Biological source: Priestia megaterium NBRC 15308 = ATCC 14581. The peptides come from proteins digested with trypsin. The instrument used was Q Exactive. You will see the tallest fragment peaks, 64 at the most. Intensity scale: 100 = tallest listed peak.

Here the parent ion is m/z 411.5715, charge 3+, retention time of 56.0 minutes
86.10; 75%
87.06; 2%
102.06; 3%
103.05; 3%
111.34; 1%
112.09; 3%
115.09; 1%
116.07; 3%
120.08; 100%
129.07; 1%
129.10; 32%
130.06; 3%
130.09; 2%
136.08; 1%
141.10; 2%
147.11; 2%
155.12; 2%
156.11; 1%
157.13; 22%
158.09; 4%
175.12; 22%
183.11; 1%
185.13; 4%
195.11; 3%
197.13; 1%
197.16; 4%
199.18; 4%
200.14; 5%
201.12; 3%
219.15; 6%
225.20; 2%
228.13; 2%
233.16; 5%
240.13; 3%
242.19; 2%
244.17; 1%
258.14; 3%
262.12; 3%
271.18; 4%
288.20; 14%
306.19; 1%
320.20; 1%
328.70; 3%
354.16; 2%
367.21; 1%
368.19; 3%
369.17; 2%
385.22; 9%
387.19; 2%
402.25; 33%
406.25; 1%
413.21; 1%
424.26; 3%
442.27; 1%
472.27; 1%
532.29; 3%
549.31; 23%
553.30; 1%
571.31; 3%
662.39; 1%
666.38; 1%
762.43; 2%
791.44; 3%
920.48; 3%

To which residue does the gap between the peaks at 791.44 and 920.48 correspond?
Gap of 129.04 observed, consistent with residue mass 129.04 for glutamate (E).

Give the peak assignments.
175.12 → y1
288.20 → y2
402.25 → y3
549.31 → y4
662.39 → y5
791.44 → y6
920.48 → y7
185.13 → b2
442.27 → b4
571.31 → b5
158.09 → y1-NH3
271.18 → y2-NH3
385.22 → y3-NH3
532.29 → y4-NH3
424.26 → b4-H2O
553.30 → b5-H2O
666.38 → b6-H2O
157.13 → a2
200.14 → internal NL-CO
228.13 → internal NL
240.13 → internal KE-H2O
242.19 → internal LK
258.14 → internal KE
262.12 → internal FN
369.17 → internal KEE-H2O
387.19 → internal KEE
86.10 → imm. L/I
87.06 → imm. N
102.06 → imm. E
112.09 → imm. R-NH3
120.08 → imm. F

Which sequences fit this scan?
ALKEELFNLR
P(correct): 0.99
Lower-ranked matches: none

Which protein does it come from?
Large ribosomal subunit protein uL29 (rpmC, A0A0B6AJU6), residues 20 to 29.

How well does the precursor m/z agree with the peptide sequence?
The error is +0.2 ppm relative to the theoretical m/z of 411.5714.

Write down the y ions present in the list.
y1, y2, y3, y4, y5, y6 and y7.